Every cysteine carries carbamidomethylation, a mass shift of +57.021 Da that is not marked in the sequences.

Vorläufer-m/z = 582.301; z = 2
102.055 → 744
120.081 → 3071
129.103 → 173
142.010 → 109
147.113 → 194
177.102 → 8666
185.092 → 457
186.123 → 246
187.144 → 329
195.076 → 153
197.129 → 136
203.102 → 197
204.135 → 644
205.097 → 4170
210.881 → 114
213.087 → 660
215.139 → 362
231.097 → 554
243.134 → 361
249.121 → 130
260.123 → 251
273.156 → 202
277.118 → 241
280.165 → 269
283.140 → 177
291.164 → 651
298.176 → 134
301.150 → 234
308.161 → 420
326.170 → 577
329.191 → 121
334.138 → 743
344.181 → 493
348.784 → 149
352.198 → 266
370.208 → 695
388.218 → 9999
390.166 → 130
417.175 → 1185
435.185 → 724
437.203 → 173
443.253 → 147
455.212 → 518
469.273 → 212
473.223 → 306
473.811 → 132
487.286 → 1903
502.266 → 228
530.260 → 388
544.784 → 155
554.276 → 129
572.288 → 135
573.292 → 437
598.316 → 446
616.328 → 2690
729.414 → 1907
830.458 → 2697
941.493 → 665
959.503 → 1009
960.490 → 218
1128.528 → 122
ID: GFETIEVPSGK
Match confidence: high
Formula: C52H82N12O18
From protein: Peroxiredoxin (AXG93_903s1190, A0A176VZA8)
Order not shown by the fragments: G1-F2
Peak identities: 147.113 y1 +K; 204.135 y2 +G; 291.164 y3 +S; 388.218 y4 +P; 487.286 y5 +V; 616.328 y6 +E; 729.414 y7 +I; 830.458 y8 +T; 959.503 y9 +E; 205.097 b2 +GF; 334.138 b3 +E; 435.185 b4 +T; 129.103 y1-H2O; 186.123 y2-H2O; 273.156 y3-H2O; 370.208 y4-H2O; 469.273 y5-H2O; 598.316 y6-H2O; 941.493 y9-H2O; 544.784 y10-H2O²⁺; 417.175 b4-H2O; 530.260 b5-H2O; 177.102 a2; 573.292 precursor-H2O²⁺; 185.092 int. PS; 187.144 int. TI-CO; 197.129 int. VP; 203.102 int. ET-CO; 213.087 int. ET-H2O; 215.139 int. TI; 231.097 int. ET; 243.134 int. IE; 249.121 int. FE-CO; 277.118 int. FE; 308.161 int. EVP-H2O; 326.170 int. EVP; 344.181 int. ETI; 473.223 int. ETIE; 102.055 immonium E; 120.081 immonium F

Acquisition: Species: Marchantia polymorpha. Sample details: run type: fraction series; material: thallus with rhizoids; pooled conditions: Tak-1, Tak-2, Mpfer-1, Mpmri-1; extract: strong cation exchange fractionation; fraction: SCX fraction 5. The digestion used trypsin. Fragment spectra were generated by HCD and measured on Q Exactive Plus.